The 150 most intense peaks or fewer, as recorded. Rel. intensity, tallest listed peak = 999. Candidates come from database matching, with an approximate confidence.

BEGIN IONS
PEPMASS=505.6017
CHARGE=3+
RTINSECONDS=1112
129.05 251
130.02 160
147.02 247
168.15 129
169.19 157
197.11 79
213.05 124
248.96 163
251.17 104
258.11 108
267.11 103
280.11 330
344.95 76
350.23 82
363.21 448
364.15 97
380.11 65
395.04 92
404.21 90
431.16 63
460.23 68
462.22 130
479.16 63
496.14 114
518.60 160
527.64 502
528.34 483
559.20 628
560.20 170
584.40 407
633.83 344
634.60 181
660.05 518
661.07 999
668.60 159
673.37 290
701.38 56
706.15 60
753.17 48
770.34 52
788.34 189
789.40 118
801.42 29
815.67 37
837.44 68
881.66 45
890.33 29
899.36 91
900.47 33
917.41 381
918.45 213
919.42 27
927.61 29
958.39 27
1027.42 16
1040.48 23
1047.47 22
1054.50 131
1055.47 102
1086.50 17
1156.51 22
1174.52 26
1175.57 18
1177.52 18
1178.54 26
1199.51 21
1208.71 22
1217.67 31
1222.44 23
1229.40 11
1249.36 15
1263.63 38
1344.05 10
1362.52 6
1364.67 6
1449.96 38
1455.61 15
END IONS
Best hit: LC[Dioxidation]VLHEKTPVSEK
Confidence: 90%
PTMs: dioxidation on C2
Elemental formula: C65H111N17O22S
Theoretical neutral mass: 1513.7810 Da
Precursor error: +1.5 ppm
Share of listed intensity explained: 50%
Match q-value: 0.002
Protein: Albumin (ALB, P02769)
Protein positions: 483-495
Taxon: Bos taurus
Measured neutral mass: 1513.783 Da
Residues whose order the peaks leave open: K7-T8, S11-E12
Fragment assignments:
y1-18: 129.05
y1: 147.02
b2: 248.96
y5^2: 280.11
y3: 363.21
y7^2: 395.04
y4: 462.22
b8^2: 479.16
y9^2 or b9^2: 527.64
y5: 559.20
y5+i: 560.20
y10^2: 584.40
y11^2: 633.83
y12^2: 701.38
y7-18: 770.34
y7: 788.34
y7+i: 789.40
b7-18: 837.44
y8-18: 899.36
y8-18+i: 900.47
y8: 917.41
y8+i: 918.45
y9: 1054.50
y9+i: 1055.47
b11-17: 1222.44

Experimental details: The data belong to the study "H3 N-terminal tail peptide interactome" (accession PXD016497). Taxon: Xenopus laevis. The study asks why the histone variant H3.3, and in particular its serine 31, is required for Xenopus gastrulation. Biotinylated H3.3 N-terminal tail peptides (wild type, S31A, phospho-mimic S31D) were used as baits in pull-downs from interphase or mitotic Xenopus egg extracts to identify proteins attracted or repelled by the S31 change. Conditions of this sample: material: egg extract; extract: biotinylated H3.3 N-terminal tail peptide pull-down, streptavidin beads. Enzyme used for proteolysis: trypsin. Spectra were acquired by HCD fragmentation; the instrument was Orbitrap Fusion. Fragment tolerance: 0.5 m/z.